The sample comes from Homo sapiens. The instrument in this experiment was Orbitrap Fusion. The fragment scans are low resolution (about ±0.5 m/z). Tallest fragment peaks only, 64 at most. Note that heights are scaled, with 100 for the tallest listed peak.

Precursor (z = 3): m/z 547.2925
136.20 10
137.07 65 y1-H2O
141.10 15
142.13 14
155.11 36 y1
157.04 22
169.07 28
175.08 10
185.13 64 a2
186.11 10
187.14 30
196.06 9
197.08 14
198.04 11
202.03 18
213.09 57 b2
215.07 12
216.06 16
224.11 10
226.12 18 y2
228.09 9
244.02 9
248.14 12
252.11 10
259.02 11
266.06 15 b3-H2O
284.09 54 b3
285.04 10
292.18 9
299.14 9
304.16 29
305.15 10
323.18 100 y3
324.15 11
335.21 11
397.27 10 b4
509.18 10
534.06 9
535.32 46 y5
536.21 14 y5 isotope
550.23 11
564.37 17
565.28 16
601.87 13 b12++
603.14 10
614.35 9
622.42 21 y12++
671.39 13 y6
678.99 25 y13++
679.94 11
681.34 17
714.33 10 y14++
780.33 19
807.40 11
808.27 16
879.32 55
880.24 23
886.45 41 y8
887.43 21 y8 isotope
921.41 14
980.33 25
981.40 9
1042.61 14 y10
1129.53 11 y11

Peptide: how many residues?
Length: 16 residues.

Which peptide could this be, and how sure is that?
DPALNSGVSQK(+8)PDPAK(+8)
Certainty: near certain

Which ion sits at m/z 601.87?
m/z 601.87 is due to b12++, that is, the first 12 residues (DPALNSGVSQKP), charge 2+.

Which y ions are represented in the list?
y1, y2, y3, y5, y6, y8, y10, y11, y12, y13 and y14.